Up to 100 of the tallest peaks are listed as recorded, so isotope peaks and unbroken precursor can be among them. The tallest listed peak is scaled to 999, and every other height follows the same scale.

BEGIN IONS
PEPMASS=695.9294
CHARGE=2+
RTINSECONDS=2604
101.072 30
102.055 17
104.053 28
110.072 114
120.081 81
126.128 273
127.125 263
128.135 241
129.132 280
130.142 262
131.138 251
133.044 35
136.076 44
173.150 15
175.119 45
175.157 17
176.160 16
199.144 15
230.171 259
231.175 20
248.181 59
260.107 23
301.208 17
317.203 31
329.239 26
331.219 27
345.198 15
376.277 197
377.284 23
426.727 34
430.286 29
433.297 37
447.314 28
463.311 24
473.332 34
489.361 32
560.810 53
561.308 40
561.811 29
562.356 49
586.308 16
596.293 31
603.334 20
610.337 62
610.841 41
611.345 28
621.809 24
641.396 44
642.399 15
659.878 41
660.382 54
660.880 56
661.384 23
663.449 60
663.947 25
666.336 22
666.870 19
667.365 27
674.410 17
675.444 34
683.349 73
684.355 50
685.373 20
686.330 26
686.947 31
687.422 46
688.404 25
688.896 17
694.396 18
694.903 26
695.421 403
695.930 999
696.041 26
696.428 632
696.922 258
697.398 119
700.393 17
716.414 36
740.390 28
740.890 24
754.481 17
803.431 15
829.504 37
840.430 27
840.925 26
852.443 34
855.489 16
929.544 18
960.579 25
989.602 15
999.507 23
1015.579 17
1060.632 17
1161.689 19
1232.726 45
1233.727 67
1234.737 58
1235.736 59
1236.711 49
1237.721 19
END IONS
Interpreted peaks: [(126.128, "reporter"), (127.125, "reporter"), (128.135, "reporter"), (129.132, "reporter"), (130.142, "reporter"), (131.138, "reporter"), (230.171, "whole tag"), (231.175, "whole tag iso1"), (331.219, "b_1"), (376.277, "y_1"), (562.356, "y_2"), (586.308, "b_4-NH3"), (603.334, "b_4"), (675.444, "y_3"), (687.422, "prec-NH3^2"), (695.930, "prec^2"), (696.428, "prec^2 iso1"), (716.414, "b_5"), (829.504, "b_6"), (989.602, "y_6"), (1015.579, "b_7"), (1060.632, "y_7")]
Candidate peptides:
1. [TMT6plex]-TANSLLWK[TMT6plex], probability 0.99
Elemental formula: C59[13C]8H109N13[15N]2O16
Calculated mass: 1389.8386 Da
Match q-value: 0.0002
Order not shown by the fragments: N3-S4

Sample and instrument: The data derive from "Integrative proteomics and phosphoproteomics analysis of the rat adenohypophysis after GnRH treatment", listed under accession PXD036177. In terms of species, the sample is from Rattus norvegicus. Recorded for this sample: material: adenohypophysis; multiplexed conditions: negative control and GnRH (gonadorelin) treated. The sample was digested using trypsin. Fragmentation: HCD; instrument: Q Exactive HF.